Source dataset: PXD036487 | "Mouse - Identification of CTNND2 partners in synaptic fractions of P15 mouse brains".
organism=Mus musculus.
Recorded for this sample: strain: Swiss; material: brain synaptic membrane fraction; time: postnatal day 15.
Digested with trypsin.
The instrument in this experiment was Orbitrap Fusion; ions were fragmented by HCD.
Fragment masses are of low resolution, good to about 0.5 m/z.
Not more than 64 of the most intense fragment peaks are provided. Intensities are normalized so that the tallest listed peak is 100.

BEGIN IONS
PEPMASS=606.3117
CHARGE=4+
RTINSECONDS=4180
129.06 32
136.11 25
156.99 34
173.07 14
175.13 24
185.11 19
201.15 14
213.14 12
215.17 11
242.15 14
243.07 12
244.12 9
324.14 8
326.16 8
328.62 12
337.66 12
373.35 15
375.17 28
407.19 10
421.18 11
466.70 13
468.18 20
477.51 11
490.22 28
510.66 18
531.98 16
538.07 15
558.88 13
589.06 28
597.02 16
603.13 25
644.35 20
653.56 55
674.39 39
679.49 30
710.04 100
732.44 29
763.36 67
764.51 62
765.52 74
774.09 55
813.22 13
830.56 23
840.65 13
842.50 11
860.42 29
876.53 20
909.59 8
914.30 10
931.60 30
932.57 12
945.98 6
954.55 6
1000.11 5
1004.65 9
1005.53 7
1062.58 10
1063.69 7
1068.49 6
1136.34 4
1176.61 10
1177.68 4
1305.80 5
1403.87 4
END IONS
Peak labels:
* 175.13 = y(1) +R
* 375.17 = y(3) +TV
* 490.22 = y(4) +D
* 603.13 = y(5) +L
* 732.44 = y(6) +E
* 860.42 = y(7) +K
* 931.60 = y(8) +A
* 1062.58 = y(9) +M
* 531.98 = y(9)²⁺
* 1176.61 = y(10) +N
* 589.06 = y(10)²⁺
* 1305.80 = y(11) +E
* 653.56 = y(11)²⁺
* 710.04 = y(12)²⁺ +L
* 774.09 = y(13)²⁺ +Q
* 830.56 = y(14)²⁺ +L
* 909.59 = y(16)²⁺ +SA
* 765.52 = y(20)³⁺
* 421.18 = b(3) +KEY
* 763.36 = b(7)
* 876.53 = b(8) +L
* 1004.65 = b(9) +Q
* 156.99 = y(1)-H2O
* 842.50 = y(7)-H2O
* 644.35 = y(11)-H2O²⁺
* 674.39 = b(6)-H2O
* 136.11 = immonium Y
* 932.57 = y(8) iso1
* 1005.53 = b(9) iso1
* 1063.69 = y(9) iso1
* 1177.68 = y(10) iso1
Ranking:
  KEYSPSALQLENMAKELDTVR - confident, 99%
Modifications: none | Theoretical neutral mass: 2421.2210 Da | Precursor mass error: -1.4 ppm | Intensity explained: 64% | Backbone bonds with an ion: 16 of 20 | Observed mass: 2421.218 Da